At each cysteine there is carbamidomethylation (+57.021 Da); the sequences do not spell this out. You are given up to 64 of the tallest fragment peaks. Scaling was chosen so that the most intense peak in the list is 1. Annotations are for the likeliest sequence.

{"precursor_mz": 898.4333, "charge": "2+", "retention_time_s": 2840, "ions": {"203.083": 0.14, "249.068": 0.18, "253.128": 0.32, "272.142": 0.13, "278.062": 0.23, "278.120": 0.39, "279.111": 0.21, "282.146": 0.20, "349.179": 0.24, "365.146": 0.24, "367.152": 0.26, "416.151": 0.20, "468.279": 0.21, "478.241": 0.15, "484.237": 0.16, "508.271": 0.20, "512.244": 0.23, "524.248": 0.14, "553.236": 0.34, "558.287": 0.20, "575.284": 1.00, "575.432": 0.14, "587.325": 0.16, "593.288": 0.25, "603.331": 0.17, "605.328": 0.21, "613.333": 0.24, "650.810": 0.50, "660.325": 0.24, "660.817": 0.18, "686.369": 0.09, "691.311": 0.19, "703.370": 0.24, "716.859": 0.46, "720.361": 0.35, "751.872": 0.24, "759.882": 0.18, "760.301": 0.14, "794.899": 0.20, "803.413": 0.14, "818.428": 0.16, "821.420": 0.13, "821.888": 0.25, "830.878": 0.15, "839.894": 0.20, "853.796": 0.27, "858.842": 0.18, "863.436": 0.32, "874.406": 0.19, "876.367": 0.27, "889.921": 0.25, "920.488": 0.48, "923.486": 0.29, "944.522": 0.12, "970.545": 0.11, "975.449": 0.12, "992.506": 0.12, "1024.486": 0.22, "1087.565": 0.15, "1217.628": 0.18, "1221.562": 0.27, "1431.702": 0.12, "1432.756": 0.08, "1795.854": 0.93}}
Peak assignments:
m/z 278.12: y2
m/z 365.15: y3
m/z 478.24: y4
m/z 524.25: b5
m/z 575.28: y5
m/z 650.81: b13-H2O++
m/z 720.36: b7
m/z 759.88: b15++
m/z 803.41: b8-H2O
m/z 821.42: b8
m/z 830.88: b16-H2O++
m/z 839.89: b16++
m/z 876.37: y8
m/z 889.92: p-NH3++
m/z 920.49: b9
m/z 975.45: y9
m/z 1221.56: b12
m/z 1431.70: b14
m/z 1795.85: p
Possible sequences:
* DHTGLPVTVADDPLSCV (prob. 99%)
Modified residues: only the fixed ones
Chemical formula: C76H122N20O28S
Calculated monoisotopic mass: 1794.8458 Da
Matched intensity: 39%
Source protein: Cell shape-determining protein MreB (mreB, A0A0H3C7V4)
Measured neutral mass: 1794.852 Da
Stretches of unproven order: D1-L5, P6-V7, A10-D12

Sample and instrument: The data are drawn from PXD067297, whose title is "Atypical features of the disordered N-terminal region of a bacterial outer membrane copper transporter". Sample from Caulobacter vibrioides NA1000. Proteins were cut into peptides with trypsin. The experiment used timsTOF Pro as its mass spectrometer.